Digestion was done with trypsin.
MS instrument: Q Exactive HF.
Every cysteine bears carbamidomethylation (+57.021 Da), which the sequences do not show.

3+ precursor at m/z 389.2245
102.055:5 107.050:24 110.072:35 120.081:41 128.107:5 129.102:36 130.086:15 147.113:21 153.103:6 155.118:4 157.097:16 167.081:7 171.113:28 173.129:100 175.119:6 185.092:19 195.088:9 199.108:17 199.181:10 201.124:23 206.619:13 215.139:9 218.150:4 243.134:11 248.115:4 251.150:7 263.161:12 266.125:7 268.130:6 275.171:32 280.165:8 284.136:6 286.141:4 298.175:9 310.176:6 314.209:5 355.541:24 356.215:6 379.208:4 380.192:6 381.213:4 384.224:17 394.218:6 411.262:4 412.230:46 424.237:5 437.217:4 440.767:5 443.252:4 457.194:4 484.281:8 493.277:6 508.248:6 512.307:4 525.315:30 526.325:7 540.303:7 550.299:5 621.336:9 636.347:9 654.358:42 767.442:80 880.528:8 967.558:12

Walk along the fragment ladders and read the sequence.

Converting the precursor at m/z 389.2245 (3+) to neutral mass gives 1164.652 Da.

The y-ion series, read from the C-terminus, with a start of 19.018 (water plus a proton):
y1 147.113: +128.095 = K
y2 218.150: +71.037 = A
y3 275.171: +57.021 = G
y4 412.230: +137.059 = H
y5 525.315: +113.085 = L/I
y6 654.358: +129.043 = E
y7 767.442: +113.084 = L/I
y8 880.528: +113.086 = L/I
y9 967.558: +87.030 = S
Whole peptide (MH+) minus the last y ion: 198.10 = a gap (could be P + T, in either order)

The b-ion series, read from the N-terminus, with a start of 1.007 (one proton):
b2 199.108: +198.101 = a gap (could be P + T, in either order)
b3 286.141: +87.033 = S
b5 512.307: +226.166 = perhaps L/I + L/I

That gives [198.101]SLLELHGAK; these steps do not settle the rest. Each L may be isoleucine.

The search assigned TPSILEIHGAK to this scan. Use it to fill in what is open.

Gap 198.101 -> TP (198.100)
Calculated mass 1164.650 Da; observed 1164.652 Da.

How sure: 99%
Fragment matches:
m/z 147.113: y1
m/z 218.150: y2
m/z 275.171: y3
m/z 412.230: y4
m/z 206.619: y4^2
m/z 525.315: y5
m/z 263.161: y5^2
m/z 654.358: y6
m/z 767.442: y7
m/z 384.224: y7^2
m/z 880.528: y8
m/z 440.767: y8^2
m/z 967.558: y9
m/z 484.281: y9^2
m/z 355.541: y10^3
m/z 199.108: b2
m/z 286.141: b3
m/z 512.307: b5
m/z 129.102: y1-H2O
m/z 130.086: y1-NH3
m/z 201.124: y2-NH3
m/z 394.218: y4-H2O
m/z 636.347: y6-H2O
m/z 268.130: b3-H2O
m/z 381.213: b4-H2O
m/z 171.113: a2
m/z 157.097: int. PS-CO
m/z 167.081: int. PS-H2O
m/z 185.092: int. PS
m/z 195.088: int. HG
m/z 215.139: int. LE-CO
m/z 243.134: int. LE
m/z 251.150: int. IH
m/z 266.125: int. HGA
m/z 280.165: int. PSI-H2O
m/z 298.175: int. PSI
m/z 314.209: int. SIL
m/z 356.215: int. ILE
m/z 379.208: int. IHGA
m/z 380.192: int. EIH
m/z 411.262: int. PSIL
m/z 437.217: int. EIHG
m/z 443.252: int. SILE
m/z 493.277: int. LEIH
m/z 540.303: int. PSILE
m/z 102.055: imm. E
m/z 110.072: imm. H